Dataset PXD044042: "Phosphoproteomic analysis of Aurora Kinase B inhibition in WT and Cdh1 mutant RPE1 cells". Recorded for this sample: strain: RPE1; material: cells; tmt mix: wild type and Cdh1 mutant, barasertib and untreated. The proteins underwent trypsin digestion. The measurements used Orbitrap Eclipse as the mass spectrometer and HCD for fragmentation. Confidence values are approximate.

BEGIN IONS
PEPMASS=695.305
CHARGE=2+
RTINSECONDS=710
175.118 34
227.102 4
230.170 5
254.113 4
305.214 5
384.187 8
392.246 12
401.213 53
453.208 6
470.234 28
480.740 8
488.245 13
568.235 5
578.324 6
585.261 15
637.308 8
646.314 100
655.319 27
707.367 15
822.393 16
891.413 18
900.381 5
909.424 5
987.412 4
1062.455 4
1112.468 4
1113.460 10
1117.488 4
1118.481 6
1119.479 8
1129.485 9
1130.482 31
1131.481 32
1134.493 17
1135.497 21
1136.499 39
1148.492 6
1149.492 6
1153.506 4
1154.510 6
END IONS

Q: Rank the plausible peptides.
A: (tmtpro)-SWEDS(ph)PER
Estimated probability: 99%
Runners-up: -

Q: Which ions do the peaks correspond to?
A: y1 = 175.12 | int(PE) = 227.10 | cleaved tag = 305.21 | y3-17 = 384.19 | b1 = 392.25 | y3 = 401.21 | y4-98 = 470.23 | b2 = 578.32 | y5-98 = 585.26 | precursor-98^2 = 646.31 | b3 = 707.37 | b4 = 822.39 | b5-98 = 891.41 | y7-98 = 900.38

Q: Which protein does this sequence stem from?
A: Tight junction protein 2 (TJP2, Q9UDY2), residues 170 to 177.

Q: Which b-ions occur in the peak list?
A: b1, b2, b3 and b4.

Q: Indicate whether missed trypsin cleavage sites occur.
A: It has none.